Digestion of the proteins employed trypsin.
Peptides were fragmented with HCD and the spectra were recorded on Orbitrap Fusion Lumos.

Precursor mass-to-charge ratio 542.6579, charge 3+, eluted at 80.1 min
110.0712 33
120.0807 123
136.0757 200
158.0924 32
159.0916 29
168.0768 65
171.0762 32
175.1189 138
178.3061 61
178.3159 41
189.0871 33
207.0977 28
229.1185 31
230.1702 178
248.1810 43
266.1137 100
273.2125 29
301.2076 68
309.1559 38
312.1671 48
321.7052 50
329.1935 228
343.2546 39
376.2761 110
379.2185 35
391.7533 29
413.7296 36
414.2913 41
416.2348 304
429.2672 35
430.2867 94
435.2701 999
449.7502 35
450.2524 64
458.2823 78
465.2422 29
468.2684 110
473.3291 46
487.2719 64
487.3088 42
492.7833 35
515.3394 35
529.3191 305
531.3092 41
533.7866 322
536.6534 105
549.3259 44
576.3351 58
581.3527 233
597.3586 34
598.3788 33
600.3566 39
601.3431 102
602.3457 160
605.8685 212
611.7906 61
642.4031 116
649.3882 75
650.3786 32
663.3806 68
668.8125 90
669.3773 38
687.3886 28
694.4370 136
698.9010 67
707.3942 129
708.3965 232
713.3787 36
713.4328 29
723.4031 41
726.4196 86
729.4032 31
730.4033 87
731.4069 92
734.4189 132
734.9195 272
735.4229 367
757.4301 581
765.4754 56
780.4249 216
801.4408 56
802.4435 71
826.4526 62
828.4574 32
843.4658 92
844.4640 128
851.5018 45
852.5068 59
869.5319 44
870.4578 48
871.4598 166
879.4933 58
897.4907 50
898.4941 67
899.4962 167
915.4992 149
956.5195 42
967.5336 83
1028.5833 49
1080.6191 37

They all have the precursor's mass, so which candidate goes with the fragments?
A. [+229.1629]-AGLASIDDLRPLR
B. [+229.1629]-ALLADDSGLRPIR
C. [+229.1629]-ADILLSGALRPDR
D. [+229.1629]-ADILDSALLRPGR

Option D, [+229.1629]-ADILDSALLRPGR.

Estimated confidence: 0.99
Fragment annotation:
175.1189 → y1
329.1935 → y3
598.3788 → y5
391.7533 → y7^2
869.5319 → y8
435.2701 → y8^2
492.7833 → y9^2
549.3259 → y10^2
605.8685 → y11^2
663.3806 → y12^2
301.2076 → b1
416.2348 → b2
529.3191 → b3
642.4031 → b4
757.4301 → b5
844.4640 → b6
915.4992 → b7
1028.5833 → b8
649.3882 → b10^2
726.4196 → b12^2
158.0924 → y1-NH3
312.1671 → y3-NH3
468.2684 → y4-NH3
581.3527 → y5-NH3
694.4370 → y6-NH3
765.4754 → y7-NH3
852.5068 → y8-NH3
967.5336 → y9-NH3
1080.6191 → y10-NH3
597.3586 → y11-NH3^2
826.4526 → b6-H2O
897.4907 → b7-H2O
273.2125 → a1
536.6534 → parent-H2O^3
229.1185 → DI internal
230.1702 → cleaved tag